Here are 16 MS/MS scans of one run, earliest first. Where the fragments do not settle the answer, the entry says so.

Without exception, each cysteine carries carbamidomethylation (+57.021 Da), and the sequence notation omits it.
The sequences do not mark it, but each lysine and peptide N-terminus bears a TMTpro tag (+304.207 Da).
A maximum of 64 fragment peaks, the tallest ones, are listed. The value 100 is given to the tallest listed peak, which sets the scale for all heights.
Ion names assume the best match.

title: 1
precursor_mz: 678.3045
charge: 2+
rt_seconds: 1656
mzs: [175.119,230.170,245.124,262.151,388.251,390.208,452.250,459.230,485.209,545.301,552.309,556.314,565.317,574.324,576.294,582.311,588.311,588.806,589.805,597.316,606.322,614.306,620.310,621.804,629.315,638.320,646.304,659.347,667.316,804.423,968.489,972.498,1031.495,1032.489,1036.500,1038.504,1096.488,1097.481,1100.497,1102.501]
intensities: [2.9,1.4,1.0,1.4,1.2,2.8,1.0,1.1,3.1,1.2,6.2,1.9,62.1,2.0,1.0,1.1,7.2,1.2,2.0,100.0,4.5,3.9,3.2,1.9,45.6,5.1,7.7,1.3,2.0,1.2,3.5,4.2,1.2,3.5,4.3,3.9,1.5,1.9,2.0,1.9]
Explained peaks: 175.119 is y1, 245.124 is y2-NH3, 262.151 is y2, 390.208 is y3, 452.250 is b1, 459.230 is y4-H3PO4, 629.315 is p-H3PO4^2+, 646.304 is p-CH4SO^2+, 659.347 is y6-H3PO4
Likeliest peptide: M(ox)M(ox)SLS(ph)QSR
Conf.: medium
Runners-up: M(ox)M(ox)S(ph)LSQSR (very low)
Source protein: Receptor-interacting serine/threonine-protein kinase 2 (RIPK2, O43353)
Residues: 172-179

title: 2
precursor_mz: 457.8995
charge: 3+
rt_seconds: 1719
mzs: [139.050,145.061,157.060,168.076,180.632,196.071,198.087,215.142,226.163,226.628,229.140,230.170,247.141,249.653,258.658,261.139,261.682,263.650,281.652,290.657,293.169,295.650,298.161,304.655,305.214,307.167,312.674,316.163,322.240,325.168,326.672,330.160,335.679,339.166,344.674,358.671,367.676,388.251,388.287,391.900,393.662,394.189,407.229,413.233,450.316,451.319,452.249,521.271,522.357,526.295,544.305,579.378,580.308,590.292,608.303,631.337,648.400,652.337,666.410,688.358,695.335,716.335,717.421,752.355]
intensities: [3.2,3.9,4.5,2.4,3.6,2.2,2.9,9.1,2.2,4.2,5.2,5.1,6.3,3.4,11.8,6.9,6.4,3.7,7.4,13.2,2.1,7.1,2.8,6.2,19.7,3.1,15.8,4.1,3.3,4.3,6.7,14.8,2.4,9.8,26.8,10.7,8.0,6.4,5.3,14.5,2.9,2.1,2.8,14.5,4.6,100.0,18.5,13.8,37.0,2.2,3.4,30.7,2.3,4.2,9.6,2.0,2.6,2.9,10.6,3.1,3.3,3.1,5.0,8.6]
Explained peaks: 145.061 is int(SG), 226.163 is y1^2+, 261.682 is y2^2+, 305.214 is tag ion, 451.319 is y1, 452.249 is b1, 521.271 is b2-H3PO4, 522.357 is y2, 579.378 is y3, 608.303 is b3-H3PO4, 648.400 is y4-H2O, 666.410 is y4, 695.335 is b4-H3PO4, 752.355 is b5-H3PO4
Likeliest peptide: M(ox)S(ph)SSGAK
Conf.: fairly high
Runners-up: M(ox)SS(ph)SGAK (very low)
Explained intensity: 47%
Bonds covered: 5 of 6
Source protein: 2',3'-cyclic-nucleotide 3'-phosphodiesterase (CNP, P09543)
Residues: 21-27
Residues whose order the peaks leave open: S2-S3

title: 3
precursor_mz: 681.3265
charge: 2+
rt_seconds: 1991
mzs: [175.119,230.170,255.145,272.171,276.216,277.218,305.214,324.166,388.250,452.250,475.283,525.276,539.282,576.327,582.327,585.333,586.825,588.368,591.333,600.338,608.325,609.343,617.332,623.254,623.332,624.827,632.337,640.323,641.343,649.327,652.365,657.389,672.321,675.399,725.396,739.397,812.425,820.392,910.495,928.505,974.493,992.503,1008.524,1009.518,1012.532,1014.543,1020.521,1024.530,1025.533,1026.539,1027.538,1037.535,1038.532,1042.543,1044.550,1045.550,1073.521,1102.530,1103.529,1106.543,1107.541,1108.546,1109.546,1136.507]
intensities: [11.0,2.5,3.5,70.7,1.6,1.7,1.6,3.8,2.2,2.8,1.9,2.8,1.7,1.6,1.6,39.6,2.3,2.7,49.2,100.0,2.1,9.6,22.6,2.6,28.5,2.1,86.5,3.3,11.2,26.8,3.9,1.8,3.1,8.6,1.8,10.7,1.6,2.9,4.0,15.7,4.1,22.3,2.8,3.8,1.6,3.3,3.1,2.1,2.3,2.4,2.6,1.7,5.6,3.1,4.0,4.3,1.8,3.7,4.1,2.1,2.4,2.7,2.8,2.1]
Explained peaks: 175.119 is y1, 255.145 is y2-NH3, 272.171 is y2, 305.214 is tag ion, 452.250 is b1, 475.283 is b2-CH4SO, 525.276 is y5-H3PO4, 539.282 is b2, 588.368 is b3-CH4SO, 623.254 is y5, 632.337 is p-H3PO4^2+, 649.327 is p-CH4SO^2+, 652.365 is b3, 672.321 is p-H2O^2+, 675.399 is b4-CH4SO, 725.396 is y7-H3PO4, 739.397 is b4, 812.425 is y8-H3PO4, 992.503 is b7-H3PO4
Likeliest peptide: M(ox)SLSPSS(ph)PR
Conf.: fairly high
Explained intensity: 41%
Bonds covered: 6 of 8
Source protein: Ankyrin repeat and LEM domain-containing protein 2 (ANKLE2, Q86XL3)
Residues: 801-809
Residues whose order the peaks leave open: P5-S7

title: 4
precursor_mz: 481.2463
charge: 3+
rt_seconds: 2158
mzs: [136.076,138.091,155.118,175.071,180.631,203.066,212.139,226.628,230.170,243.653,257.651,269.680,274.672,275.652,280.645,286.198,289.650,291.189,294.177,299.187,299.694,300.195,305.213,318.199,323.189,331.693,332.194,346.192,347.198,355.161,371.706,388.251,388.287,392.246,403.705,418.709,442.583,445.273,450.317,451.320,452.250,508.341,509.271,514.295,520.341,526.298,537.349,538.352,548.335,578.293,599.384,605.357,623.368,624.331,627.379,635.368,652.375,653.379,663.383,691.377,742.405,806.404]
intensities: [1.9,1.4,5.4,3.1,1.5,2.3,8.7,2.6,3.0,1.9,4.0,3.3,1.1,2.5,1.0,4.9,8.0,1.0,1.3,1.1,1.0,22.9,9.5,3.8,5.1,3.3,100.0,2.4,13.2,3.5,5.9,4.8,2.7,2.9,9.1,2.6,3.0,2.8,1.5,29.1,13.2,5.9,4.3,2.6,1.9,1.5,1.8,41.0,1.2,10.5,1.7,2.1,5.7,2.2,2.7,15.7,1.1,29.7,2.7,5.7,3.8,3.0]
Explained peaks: 269.680 is y2^2+, 305.213 is tag ion, 445.273 is b2-CH4SO, 451.320 is y1, 452.250 is b1, 509.271 is b2, 520.341 is y2-H2O, 538.352 is y2, 578.293 is b3-H3PO4, 635.368 is y3-H2O, 653.379 is y3, 691.377 is b4-H3PO4, 806.404 is b5-H3PO4
Likeliest peptide: M(ox)GS(ph)LDSK
Conf.: high
Explained intensity: 38%
Bonds covered: 5 of 6
Source protein: Nuclear receptor coactivator 2 (NCOA2, Q15596)
Residues: 577-583
Residues whose order the peaks leave open: S3-L4

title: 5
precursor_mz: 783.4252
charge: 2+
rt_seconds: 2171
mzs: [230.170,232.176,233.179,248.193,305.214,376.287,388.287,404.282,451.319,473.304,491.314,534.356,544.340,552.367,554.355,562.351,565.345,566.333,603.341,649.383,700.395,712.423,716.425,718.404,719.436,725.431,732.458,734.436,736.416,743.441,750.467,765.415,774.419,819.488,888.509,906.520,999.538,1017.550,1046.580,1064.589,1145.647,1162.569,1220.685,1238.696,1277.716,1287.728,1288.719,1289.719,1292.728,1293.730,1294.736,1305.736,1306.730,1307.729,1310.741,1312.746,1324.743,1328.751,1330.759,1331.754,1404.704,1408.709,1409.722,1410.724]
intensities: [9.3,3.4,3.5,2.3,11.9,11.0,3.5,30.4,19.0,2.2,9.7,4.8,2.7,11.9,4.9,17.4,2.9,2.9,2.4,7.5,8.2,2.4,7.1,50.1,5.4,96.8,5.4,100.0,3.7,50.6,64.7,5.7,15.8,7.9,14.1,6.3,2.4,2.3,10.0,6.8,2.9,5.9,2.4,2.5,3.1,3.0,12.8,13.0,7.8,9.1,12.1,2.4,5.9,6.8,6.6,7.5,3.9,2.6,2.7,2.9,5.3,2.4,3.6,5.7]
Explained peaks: 305.214 is tag ion, 376.287 is a1, 404.282 is b1, 451.319 is y1, 473.304 is b2-H2O, 491.314 is b2, 534.356 is a3, 544.340 is b3-H2O, 552.367 is y2, 562.351 is b3, 649.383 is b4, 718.404 is b5-H3PO4, 732.458 is y4-H2O, 734.436 is p-H3PO4^2+, 750.467 is y4, 774.419 is p-H2O^2+, 819.488 is y5-H3PO4, 906.520 is y6-H3PO4, 1017.550 is b8-H3PO4, 1064.589 is y8-H3PO4, 1162.569 is y8
Likeliest peptide: VSASS(ph)PTTK
Conf.: high
Explained intensity: 52%
Bonds covered: 7 of 8
Source protein: PHD finger protein 20 (PHF20, Q9BVI0)
Residues: 515-523
Residues whose order the peaks leave open: P6-T7

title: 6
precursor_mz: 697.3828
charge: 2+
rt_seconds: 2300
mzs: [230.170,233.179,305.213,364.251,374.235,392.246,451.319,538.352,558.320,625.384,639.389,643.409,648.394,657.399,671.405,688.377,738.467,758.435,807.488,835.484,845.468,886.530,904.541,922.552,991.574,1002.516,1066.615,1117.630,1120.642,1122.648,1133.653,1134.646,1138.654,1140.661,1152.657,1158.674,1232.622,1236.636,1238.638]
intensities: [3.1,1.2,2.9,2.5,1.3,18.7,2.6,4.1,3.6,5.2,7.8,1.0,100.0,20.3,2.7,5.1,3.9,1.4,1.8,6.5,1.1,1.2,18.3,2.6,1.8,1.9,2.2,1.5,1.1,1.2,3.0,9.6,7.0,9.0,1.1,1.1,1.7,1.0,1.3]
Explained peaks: 305.213 is tag ion, 364.251 is a1, 392.246 is b1, 451.319 is y1, 538.352 is y2, 558.320 is b3-H3PO4, 625.384 is y3, 648.394 is p-H3PO4^2+, 671.405 is b4-H3PO4, 688.377 is p-H2O^2+, 738.467 is y4, 758.435 is b5-H3PO4, 807.488 is y5-H3PO4, 845.468 is b6-H3PO4, 904.541 is y6-H3PO4, 1002.516 is y6
Likeliest peptide: SPS(ph)LSSK
Conf.: high
Explained intensity: 67%
Bonds covered: 5 of 6
Residues whose order the peaks leave open: P2-S3

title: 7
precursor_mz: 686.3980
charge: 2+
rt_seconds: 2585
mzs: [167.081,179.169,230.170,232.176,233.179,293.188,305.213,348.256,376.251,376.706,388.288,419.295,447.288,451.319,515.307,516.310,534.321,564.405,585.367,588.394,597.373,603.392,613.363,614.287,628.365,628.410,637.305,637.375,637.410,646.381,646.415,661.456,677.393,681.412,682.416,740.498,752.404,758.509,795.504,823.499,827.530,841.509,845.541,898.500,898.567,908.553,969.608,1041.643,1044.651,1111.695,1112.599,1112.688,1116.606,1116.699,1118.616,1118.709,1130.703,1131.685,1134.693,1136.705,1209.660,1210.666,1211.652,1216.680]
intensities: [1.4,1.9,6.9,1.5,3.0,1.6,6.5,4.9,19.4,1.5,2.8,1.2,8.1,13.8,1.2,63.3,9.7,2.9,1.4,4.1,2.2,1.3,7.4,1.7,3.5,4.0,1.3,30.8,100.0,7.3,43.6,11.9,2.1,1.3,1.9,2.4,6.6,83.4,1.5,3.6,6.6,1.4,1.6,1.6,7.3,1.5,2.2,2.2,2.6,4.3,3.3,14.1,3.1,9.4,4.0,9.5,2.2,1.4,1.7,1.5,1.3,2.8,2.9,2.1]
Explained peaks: 305.213 is tag ion, 348.256 is a1, 376.251 is b1, 419.295 is a2, 447.288 is b2, 451.319 is y1, 516.310 is b3-H3PO4, 564.405 is y2, 613.363 is b4-H3PO4, 614.287 is b3, 637.410 is p-H3PO4^2+, 661.456 is y3, 677.393 is p-H2O^2+, 740.498 is y4-H2O, 758.509 is y4, 823.499 is b6-H3PO4, 827.530 is y5-H3PO4, 898.567 is y6-H3PO4
Likeliest peptide: AAS(ph)PPLK
Conf.: high
Explained intensity: 61%
Bonds covered: 6 of 6
Source protein: E3 ubiquitin-protein ligase DTX3L (DTX3L, Q8TDB6)
Residues: 537-543
Residues whose order the peaks leave open: none

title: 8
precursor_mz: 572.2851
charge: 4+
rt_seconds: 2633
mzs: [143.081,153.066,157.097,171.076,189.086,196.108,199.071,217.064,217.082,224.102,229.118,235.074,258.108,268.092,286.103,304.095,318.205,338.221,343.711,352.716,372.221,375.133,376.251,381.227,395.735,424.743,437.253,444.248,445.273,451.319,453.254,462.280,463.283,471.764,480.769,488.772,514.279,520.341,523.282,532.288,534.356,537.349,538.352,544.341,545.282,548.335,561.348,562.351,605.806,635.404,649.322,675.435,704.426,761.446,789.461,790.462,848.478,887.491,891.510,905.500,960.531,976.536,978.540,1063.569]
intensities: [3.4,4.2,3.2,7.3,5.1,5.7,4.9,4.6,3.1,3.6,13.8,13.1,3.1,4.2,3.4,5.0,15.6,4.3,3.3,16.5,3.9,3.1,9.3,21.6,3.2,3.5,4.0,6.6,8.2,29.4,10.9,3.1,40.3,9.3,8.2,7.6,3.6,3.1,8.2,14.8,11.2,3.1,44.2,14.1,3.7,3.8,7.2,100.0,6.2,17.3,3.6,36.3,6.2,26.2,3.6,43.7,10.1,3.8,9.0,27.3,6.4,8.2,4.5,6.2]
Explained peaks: 171.076 is int(TS-H2O), 189.086 is int(TS), 199.071 is int(DT-H2O), 217.064 is int(SM(ox)-H2O), 217.082 is int(DT), 229.118 is int(LD), 235.074 is int(SM(ox)), 318.205 is y3^2+, 352.716 is y4-H3PO4^2+, 376.251 is b1, 381.227 is y5-H3PO4^2+, 424.743 is y6-H3PO4^2+, 445.273 is b2-H2O, 451.319 is y1, 453.254 is y7-H3PO4^2+, 463.283 is b2, 488.772 is y8-H3PO4^2+, 520.341 is y2-H2O, 532.288 is y9-H3PO4^2+, 534.356 is a3, 538.352 is y2, 544.341 is b3-H2O, 562.351 is b3, 605.806 is y10-H3PO4^2+, 635.404 is y3, 649.322 is y11-H3PO4^2+, 675.435 is b4, 704.426 is y4-H3PO4, 761.446 is y5-H3PO4, 790.462 is b5, 848.478 is y6-H3PO4, 891.510 is b6, 905.500 is y7-H3PO4, 960.531 is b7-H2O, 976.536 is y8-H3PO4, 978.540 is b7, 1063.569 is y9-H3PO4
Likeliest peptide: ASVLDTSM(ox)SAGSGS(ph)PSK
Conf.: high
Explained intensity: 83%
Bonds covered: 10 of 16
Source protein: LIM and calponin homology domains-containing protein 1 (LIMCH1, Q9UPQ0)
Residues: 510-526
Residues whose order the peaks leave open: M8-S14

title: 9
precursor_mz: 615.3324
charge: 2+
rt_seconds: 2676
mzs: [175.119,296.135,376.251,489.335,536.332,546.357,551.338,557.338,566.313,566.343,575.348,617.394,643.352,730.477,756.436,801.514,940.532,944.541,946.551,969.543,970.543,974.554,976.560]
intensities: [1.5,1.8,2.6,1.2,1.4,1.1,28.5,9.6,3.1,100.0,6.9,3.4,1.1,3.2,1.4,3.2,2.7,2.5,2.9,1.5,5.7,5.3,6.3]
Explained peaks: 175.119 is y1, 376.251 is b1, 489.335 is b2, 546.357 is b3, 566.343 is p-H3PO4^2+, 617.394 is b4, 643.352 is y7-H3PO4, 730.477 is b5, 756.436 is y8-H3PO4, 801.514 is b6
Likeliest peptide: AIGALASS(ph)R
Conf.: low
Runners-up: AIGALAS(ph)SR (low)
Source protein: Leucine zipper protein 1 (LUZP1, Q86V48)
Residues: 563-571

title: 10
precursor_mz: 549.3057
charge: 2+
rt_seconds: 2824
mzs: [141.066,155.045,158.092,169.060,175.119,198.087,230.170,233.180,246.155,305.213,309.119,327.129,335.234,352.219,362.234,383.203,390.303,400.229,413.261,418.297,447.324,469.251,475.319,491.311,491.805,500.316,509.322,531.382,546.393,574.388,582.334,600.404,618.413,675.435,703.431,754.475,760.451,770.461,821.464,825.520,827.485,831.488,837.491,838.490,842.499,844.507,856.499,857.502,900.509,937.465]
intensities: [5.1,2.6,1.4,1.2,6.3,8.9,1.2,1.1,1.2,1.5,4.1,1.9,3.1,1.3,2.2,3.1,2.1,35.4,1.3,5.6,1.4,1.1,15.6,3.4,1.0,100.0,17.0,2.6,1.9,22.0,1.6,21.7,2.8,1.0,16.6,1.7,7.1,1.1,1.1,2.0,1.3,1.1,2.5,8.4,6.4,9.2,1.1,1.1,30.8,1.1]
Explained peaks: 158.092 is y1-NH3, 175.119 is y1, 246.155 is y2, 305.213 is tag ion, 383.203 is y4-NH3, 390.303 is a1, 400.229 is y4, 418.297 is b1, 469.251 is y5-H3PO4, 500.316 is p-H3PO4^2+, 531.382 is b2, 582.334 is y6-H3PO4, 600.404 is b3-H3PO4, 754.475 is b5-H3PO4, 825.520 is b6-H3PO4
Likeliest peptide: LLS(ph)PGAR
Conf.: high
Explained intensity: 50%
Bonds covered: 5 of 6
Source protein: Catechol O-methyltransferase (COMT, P21964)
Residues: 129-135
Residues whose order the peaks leave open: P4-G5

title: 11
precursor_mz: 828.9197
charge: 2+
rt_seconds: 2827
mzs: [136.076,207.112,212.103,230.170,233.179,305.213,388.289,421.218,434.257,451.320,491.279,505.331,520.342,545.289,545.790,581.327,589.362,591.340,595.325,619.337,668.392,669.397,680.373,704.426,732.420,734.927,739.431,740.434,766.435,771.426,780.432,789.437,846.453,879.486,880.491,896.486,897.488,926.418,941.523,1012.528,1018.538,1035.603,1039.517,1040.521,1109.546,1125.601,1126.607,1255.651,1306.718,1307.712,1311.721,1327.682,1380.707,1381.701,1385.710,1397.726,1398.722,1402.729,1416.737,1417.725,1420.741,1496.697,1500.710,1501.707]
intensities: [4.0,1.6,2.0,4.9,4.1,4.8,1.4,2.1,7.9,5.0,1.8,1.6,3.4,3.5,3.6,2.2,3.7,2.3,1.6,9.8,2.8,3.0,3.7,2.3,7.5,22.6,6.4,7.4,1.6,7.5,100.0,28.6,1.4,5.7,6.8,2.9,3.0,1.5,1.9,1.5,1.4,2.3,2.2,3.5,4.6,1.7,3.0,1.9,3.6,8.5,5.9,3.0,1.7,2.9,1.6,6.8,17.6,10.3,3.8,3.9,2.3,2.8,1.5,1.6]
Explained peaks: 305.213 is tag ion, 434.257 is b1, 451.320 is y1, 491.279 is b2, 520.342 is y2-H3PO4, 591.340 is a3, 619.337 is b3, 680.373 is y3-H3PO4, 704.426 is a4, 732.420 is b4, 879.486 is b5, 1039.517 is b6, 1125.601 is y7-H3PO4
Likeliest peptide: EGQIFCS(ph)K
Conf.: fairly high
Explained intensity: 15%
Bonds covered: 7 of 7
Source protein: Serine/threonine-protein kinase DCLK2 (DCLK2, Q8N568)
Residues: 698-705
Residues whose order the peaks leave open: none

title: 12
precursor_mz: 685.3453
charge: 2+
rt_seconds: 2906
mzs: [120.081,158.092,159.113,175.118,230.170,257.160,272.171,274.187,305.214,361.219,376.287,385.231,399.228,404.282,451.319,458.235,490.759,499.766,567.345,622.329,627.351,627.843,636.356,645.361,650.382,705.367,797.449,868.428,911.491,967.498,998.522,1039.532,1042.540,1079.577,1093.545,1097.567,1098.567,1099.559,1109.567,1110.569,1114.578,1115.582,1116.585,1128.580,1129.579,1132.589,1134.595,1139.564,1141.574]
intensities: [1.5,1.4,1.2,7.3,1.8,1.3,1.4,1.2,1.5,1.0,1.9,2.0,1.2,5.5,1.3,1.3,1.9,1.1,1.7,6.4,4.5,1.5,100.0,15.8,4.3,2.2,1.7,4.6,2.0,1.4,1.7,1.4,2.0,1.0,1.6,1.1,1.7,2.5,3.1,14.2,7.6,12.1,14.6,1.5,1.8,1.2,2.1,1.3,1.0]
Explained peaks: 120.081 is imm(F), 158.092 is y1-NH3, 175.118 is y1, 257.160 is y2-NH3, 274.187 is y2, 305.214 is tag ion, 361.219 is y3, 376.287 is a1, 404.282 is b1, 458.235 is y4-NH3, 567.345 is b2, 622.329 is y5, 636.356 is p-H3PO4^2+, 650.382 is b3-H3PO4, 705.367 is y6-H3PO4, 797.449 is b4-H3PO4, 868.428 is y7-H3PO4, 911.491 is b5-H3PO4, 998.522 is b6-H3PO4
Likeliest peptide: VYT(ph)FNSVR
Conf.: high
Explained intensity: 58%
Bonds covered: 6 of 7
Residues whose order the peaks leave open: F4-N5

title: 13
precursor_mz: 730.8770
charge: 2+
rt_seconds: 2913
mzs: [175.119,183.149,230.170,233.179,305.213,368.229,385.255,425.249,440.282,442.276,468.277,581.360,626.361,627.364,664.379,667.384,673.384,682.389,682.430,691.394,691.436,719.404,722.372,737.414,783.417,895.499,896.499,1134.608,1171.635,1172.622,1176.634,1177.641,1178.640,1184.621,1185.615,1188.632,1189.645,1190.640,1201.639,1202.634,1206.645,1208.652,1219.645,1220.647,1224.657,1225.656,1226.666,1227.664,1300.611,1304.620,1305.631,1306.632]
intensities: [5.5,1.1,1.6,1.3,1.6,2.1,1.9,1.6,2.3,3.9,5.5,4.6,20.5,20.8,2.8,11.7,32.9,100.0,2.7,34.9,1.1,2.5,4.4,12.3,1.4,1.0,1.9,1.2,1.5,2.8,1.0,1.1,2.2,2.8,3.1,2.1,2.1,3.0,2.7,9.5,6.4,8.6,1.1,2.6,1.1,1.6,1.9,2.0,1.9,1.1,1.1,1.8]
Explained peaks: 175.119 is y1, 305.213 is tag ion, 368.229 is y3-NH3, 385.255 is y3, 425.249 is y4-NH3, 440.282 is a1, 442.276 is y4, 468.277 is b1, 581.360 is b2, 626.361 is y6, 737.414 is b4-H3PO4, 895.499 is y9-H3PO4
Likeliest peptide: YLSS(ph)PSGPLR
Conf.: fairly high
Runners-up: YLS(ph)SPSGPLR (very low)
Explained intensity: 18%
Bonds covered: 6 of 9
Source protein: Microtubule organization protein AKNA (AKNA, Q7Z591)
Residues: 994-1003
Residues whose order the peaks leave open: S3-S4, P5-S6, P8-L9

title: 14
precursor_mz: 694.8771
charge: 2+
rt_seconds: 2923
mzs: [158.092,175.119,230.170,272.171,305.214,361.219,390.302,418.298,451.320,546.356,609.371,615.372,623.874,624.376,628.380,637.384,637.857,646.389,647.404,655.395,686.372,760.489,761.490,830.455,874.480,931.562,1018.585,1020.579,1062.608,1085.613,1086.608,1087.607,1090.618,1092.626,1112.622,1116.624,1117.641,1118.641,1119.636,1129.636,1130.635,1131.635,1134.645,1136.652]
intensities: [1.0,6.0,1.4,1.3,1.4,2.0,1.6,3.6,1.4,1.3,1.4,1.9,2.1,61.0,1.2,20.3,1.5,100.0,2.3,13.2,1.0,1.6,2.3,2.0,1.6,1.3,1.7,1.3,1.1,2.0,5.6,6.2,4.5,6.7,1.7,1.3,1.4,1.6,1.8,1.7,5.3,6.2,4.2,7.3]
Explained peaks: 158.092 is y1-NH3, 175.119 is y1, 305.214 is tag ion, 361.219 is y3, 390.302 is a1, 418.298 is b1, 546.356 is b2, 647.404 is b3, 760.489 is b4
Likeliest peptide: IQTLTS(ph)SVR
Conf.: low
Runners-up: IQTLT(ph)SSVR (very low)
Source protein: NADPH--cytochrome P450 reductase (POR, P16435)
Residues: 57-65

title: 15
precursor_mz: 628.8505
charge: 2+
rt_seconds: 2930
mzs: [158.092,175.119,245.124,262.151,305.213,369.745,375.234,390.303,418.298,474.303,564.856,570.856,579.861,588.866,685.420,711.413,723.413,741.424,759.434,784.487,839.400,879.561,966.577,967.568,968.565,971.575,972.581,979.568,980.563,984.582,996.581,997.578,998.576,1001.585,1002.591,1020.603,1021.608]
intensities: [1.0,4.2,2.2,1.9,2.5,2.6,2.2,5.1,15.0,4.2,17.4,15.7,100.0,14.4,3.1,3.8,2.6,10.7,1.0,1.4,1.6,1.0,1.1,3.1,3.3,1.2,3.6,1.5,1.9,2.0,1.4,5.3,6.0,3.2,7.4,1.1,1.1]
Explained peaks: 158.092 is y1-NH3, 175.119 is y1, 245.124 is y2-NH3, 262.151 is y2, 305.213 is tag ion, 375.234 is y3, 390.303 is a1, 418.298 is b1, 474.303 is y4, 579.861 is p-H3PO4^2+, 685.420 is b4-H3PO4, 741.424 is y7-H3PO4, 784.487 is b5-H3PO4, 839.400 is y7
Likeliest peptide: IPS(ph)TVLSR
Conf.: low
Runners-up: IPST(ph)VLSR (low)
Source protein: Lysophosphatidic acid receptor 3 (LPAR3, Q9UBY5)
Residues: 323-330

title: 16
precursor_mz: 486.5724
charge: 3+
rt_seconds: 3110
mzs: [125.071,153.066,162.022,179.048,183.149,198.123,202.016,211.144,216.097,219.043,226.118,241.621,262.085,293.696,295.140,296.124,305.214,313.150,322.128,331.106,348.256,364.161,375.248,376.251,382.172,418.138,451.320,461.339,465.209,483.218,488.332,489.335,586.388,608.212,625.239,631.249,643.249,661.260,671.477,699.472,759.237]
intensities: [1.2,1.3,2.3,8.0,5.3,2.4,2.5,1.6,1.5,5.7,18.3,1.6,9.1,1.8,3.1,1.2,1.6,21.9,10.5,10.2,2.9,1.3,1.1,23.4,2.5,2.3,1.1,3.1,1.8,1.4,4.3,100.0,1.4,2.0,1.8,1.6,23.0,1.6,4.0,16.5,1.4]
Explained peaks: 179.048 is y1, 183.149 is int(LP-CO), 198.123 is int(PQ-CO), 211.144 is int(LP), 216.097 is int(QS), 226.118 is int(PQ), 262.085 is y2-H2O, 295.140 is int(PQS-H2O), 305.214 is tag ion, 313.150 is int(PQS), 348.256 is a1, 376.251 is b1, 461.339 is a2, 489.335 is b2, 586.388 is b3, 661.260 is y6-H3PO4, 671.477 is a4, 699.472 is b4, 759.237 is y6
Likeliest peptide: ALPLPQSS(ph)TC
Conf.: very low
Runners-up: ALPLPQS(ph)STC (very low); ALPLPQSST(ph)C (very low)
Source protein: Insulin-like growth factor 1 receptor (IGF1R, P08069)
Residues: 1358-1367

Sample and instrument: This one is from Homo sapiens. SDS lysis, reduction/alkylation, methanol/chloroform precipitation, Lys-C/trypsin digestion, Fe-NTA phosphopeptide enrichment, TMTpro 18plex labelling, high-pH reversed-phase fractionation into 24 fractions, LC-MS/MS on Orbitrap Ascend. Conditions of this sample: run type: fraction series; extract: Fe-NTA phosphopeptide enrichment; fraction: 24. The proteins had been digested by trypsin. Mass spectrometer Orbitrap Ascend, fragmentation HCD.